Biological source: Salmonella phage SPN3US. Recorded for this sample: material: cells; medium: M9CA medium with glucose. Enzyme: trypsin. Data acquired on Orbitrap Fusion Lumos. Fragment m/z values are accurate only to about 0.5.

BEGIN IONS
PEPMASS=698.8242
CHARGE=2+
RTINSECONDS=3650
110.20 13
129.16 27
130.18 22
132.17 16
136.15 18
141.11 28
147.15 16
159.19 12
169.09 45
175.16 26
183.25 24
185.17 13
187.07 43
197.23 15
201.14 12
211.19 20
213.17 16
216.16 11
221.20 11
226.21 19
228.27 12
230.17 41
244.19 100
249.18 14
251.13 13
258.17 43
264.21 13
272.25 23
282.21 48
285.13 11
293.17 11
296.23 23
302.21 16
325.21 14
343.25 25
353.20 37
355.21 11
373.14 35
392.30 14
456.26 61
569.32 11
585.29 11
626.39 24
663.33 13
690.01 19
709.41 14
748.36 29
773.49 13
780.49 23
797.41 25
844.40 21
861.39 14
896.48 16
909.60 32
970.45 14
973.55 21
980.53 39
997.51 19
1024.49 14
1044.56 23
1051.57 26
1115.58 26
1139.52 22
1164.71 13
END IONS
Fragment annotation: 147.15 is y1, 244.19 is y2, 456.26 is y4, 585.29 is y5, 293.17 is y5++, 748.36 is y6, 861.39 is y7, 1024.49 is y8, 1139.52 is y9, 663.33 is y10++, 258.17 is b2, 373.14 is b3, 129.16 is y1-H2O, 226.21 is y2-H2O, 844.40 is y7-NH3, 355.21 is b3-H2O, 230.17 is a2, 690.01 is p-H2O++, 136.15 is imm Y, 159.19 is imm W
Leading candidate: AWDYLYEPDPK
Probability correct: 99%
PTMs: none
Elemental formula: C67H89N13O20
Calculated monoisotopic mass: 1395.6347 Da
Precursor error: -0.6 ppm
Share of listed intensity explained: 37%
Cleavages seen: 9 of 10
Residues the ladder does not order: P8-D9